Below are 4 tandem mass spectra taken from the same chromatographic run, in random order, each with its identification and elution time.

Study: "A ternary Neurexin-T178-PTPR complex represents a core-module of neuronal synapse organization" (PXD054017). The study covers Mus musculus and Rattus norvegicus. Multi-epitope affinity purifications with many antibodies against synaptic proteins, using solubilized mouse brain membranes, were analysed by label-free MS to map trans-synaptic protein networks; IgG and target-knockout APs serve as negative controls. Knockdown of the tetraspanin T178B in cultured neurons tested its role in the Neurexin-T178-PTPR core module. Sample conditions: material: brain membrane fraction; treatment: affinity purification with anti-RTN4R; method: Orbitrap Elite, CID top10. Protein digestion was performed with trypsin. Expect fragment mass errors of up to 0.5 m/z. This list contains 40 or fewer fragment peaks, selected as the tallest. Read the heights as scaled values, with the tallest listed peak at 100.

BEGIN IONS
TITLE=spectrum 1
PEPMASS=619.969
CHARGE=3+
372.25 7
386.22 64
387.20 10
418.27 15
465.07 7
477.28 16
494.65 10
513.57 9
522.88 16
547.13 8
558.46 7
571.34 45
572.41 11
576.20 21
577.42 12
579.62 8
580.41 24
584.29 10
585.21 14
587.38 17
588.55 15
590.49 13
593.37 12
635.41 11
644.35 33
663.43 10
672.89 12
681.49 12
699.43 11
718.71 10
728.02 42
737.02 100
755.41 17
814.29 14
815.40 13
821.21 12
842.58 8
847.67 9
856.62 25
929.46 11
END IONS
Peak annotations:
| m/z | ion |
|---|---|
| 386.22 | y4 |
| 387.20 | y4 iso1 |
| 522.88 | b10^2 |
| 571.34 | y6 |
| 572.41 | y6 iso1 |
| 580.41 | b11^2 |
| 635.41 | b12-18^2 |
| 644.35 | b12^2 |
| 672.89 | b13^2 |
| 699.43 | y7 |
| 728.02 | b14-18^2 |
| 737.02 | b14^2 |
| 755.41 | b7 |
| 821.21 | b16^2 |
| 842.58 | b8 |
| 856.62 | b17^2 |
| 929.46 | y9 or b9 |
Assignment: TLRAPSESSDDQGQPAAK (99%)
Elution time: 23.9 minutes

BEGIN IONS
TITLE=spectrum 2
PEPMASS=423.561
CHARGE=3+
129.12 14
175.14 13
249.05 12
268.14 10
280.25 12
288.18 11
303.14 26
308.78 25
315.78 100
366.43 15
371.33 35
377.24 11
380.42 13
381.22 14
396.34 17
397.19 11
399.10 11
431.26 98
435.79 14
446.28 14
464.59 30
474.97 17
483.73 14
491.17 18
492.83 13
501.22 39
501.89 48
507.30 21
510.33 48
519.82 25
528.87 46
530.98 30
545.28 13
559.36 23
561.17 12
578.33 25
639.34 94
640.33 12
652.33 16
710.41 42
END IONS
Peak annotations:
| m/z | ion |
|---|---|
| 175.14 | y1 |
| 268.14 | b2 |
| 280.25 | y4^2 or b7^3 |
| 303.14 | y2 |
| 315.78 | y5^2 |
| 380.42 | y6^2 |
| 381.22 | b3 |
| 431.26 | y3 |
| 474.97 | b8-18^2 |
| 483.73 | b8^2 |
| 501.22 | y8^2 |
| 510.33 | b4 |
| 559.36 | y4 |
| 639.34 | b5 |
| 640.33 | b5 iso1 |
| 710.41 | b6 |
Assignment: (pyro)-QRLEEAKQQR (99%)
Elution time: 18.7 minutes

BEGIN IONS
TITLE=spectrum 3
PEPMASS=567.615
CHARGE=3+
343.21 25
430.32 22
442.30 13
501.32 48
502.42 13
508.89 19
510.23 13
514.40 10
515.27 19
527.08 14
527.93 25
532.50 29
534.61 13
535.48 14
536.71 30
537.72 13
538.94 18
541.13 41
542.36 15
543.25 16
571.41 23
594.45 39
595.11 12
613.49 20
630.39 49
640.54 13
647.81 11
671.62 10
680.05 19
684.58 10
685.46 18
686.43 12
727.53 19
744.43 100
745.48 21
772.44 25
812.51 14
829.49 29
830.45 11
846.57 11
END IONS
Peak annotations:
| m/z | ion |
|---|---|
| 343.21 | b3 |
| 430.32 | y4 |
| 442.30 | b4 |
| 501.32 | y5 |
| 502.42 | y5 iso1 |
| 508.89 | y10^2 |
| 571.41 | b5 |
| 630.39 | y6 |
| 680.05 | y13^2 |
| 685.46 | b6 |
| 744.43 | y7 |
| 745.48 | y7 iso1 |
| 772.44 | b7 |
| 829.49 | b8 |
| 830.45 | b8 iso1 |
Assignment: RADVENSGKNEATGPR (99%)
Elution time: 16.1 minutes

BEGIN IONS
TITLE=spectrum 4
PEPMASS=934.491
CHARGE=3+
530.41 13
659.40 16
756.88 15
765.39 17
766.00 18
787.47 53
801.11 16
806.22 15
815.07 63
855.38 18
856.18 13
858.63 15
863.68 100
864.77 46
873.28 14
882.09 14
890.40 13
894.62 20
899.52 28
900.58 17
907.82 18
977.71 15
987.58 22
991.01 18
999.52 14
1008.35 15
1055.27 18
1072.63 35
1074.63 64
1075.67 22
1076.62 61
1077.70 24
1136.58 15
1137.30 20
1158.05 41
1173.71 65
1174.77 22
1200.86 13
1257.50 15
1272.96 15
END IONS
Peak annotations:
| m/z | ion |
|---|---|
| 530.41 | y4 |
| 659.40 | y5 |
| 765.39 | b15^2 |
| 787.47 | y6 |
| 815.07 | y15^2 or b16^2 |
| 863.68 | y16^2 |
| 900.58 | y7 |
| 977.71 | b9 |
| 987.58 | y8 |
| 991.01 | y18^2 |
| 1008.35 | b20^2 |
| 1074.63 | y9 |
| 1075.67 | y9 iso1 |
| 1076.62 | b10 |
| 1077.70 | b10 iso1 |
| 1136.58 | b22^2 |
| 1158.05 | y21^2 |
| 1173.71 | y10 or b11 |
| 1200.86 | b23^2 |
| 1257.50 | b24^2 |
Assignment: GLESTGIYRVPGNNAVVSSLQEQLNR (99%)
Elution time: 64.0 minutes